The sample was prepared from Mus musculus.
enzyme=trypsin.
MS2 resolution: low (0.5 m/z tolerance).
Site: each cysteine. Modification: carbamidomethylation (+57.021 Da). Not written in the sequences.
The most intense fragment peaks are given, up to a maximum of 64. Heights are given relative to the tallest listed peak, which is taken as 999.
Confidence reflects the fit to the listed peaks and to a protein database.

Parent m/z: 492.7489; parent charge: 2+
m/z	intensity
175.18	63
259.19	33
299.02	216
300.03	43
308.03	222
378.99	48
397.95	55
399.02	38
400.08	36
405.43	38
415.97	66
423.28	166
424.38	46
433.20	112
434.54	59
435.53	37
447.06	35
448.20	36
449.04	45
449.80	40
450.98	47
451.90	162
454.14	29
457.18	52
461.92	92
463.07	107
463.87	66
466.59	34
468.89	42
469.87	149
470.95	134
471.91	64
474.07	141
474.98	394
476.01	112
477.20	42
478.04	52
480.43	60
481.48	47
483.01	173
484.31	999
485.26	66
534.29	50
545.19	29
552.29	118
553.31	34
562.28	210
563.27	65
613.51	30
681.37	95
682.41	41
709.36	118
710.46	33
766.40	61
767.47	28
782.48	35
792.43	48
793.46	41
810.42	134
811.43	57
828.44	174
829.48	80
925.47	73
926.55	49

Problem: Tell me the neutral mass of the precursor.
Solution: 983.483 Da, where the mass equals 2 times (m/z − 1.00728).

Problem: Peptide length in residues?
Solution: It contains 7 residues.

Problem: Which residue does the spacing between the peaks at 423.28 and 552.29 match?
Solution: Gap 129.01: glutamate (E), residue mass 129.04.

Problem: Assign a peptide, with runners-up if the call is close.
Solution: RFEEFTR
Assignment confidence: 99%

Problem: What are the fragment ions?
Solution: b4 (562.28); y6 (828.44); y3 (423.28); b6 (810.42); b5 (709.36); y4 (552.29); b3 (433.20); y5 (681.37); y6 isotope (829.48); b4 isotope (563.27); y1 (175.18); b6-H2O (792.43); y3 isotope (424.38); y5 isotope (682.41); y4 isotope (553.31); b5 isotope (710.46); y2-NH3 (259.19); b4-NH3 (545.19)

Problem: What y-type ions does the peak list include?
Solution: y1, y3, y4, y5 and y6.

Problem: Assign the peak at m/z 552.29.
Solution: m/z 552.29: y4, the last 4 residues (EFTR), charge 1+.

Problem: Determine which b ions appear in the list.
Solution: b3, b4, b5 and b6.